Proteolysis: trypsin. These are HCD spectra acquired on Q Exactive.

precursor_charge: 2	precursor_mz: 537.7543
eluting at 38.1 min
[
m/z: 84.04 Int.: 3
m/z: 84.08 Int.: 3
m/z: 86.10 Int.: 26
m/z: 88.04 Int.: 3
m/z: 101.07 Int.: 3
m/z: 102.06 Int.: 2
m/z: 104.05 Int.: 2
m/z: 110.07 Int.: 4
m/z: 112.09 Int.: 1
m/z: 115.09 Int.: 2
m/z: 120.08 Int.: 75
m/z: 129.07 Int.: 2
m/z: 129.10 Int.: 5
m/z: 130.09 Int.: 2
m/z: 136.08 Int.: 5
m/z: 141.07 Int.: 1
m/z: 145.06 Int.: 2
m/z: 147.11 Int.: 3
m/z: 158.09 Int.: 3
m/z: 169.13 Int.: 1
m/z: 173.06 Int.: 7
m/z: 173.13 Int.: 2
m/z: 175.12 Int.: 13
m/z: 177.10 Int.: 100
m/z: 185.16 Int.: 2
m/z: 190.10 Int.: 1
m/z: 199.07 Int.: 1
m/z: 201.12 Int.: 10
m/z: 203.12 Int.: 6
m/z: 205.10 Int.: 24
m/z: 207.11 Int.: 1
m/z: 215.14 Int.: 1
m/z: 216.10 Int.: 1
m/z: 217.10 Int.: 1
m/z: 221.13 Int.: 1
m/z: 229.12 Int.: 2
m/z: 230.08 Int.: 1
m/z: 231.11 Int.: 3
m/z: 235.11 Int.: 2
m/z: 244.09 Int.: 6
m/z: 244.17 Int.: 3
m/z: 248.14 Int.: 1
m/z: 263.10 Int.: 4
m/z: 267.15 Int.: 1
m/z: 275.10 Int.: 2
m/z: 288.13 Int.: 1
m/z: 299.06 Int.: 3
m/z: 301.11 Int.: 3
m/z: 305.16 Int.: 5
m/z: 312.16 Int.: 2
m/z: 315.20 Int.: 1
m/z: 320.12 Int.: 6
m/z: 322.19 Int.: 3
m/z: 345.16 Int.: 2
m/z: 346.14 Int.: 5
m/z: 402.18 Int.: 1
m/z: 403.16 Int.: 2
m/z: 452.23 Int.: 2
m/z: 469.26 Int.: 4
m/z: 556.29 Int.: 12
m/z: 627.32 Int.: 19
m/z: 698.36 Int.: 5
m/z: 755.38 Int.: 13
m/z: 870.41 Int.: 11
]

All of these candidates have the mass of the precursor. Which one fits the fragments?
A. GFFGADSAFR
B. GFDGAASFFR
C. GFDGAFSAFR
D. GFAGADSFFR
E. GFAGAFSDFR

Answer: B, GFDGAASFFR.

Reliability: 0.99
Ion assignments:
  88.04 D immonium
  101.07 int(GA-CO)
  112.09 R-NH3 immonium
  120.08 F immonium
  129.07 int(GA)
  145.06 int(DG-CO)
  158.09 y1-NH3
  173.06 int(DG)
  175.12 y1
  177.10 a2
  205.10 b2
  207.11 int(SF-CO)
  217.10 int(SF-H2O)
  235.11 int(SF)
  244.09 int(DGA)
  263.10 int(FD)
  305.16 y2-NH3
  320.12 b3
  322.19 y2
  452.23 y3-NH3
  469.26 y3
  556.29 y4
  627.32 y5
  698.36 y6
  755.38 y7
  870.41 y8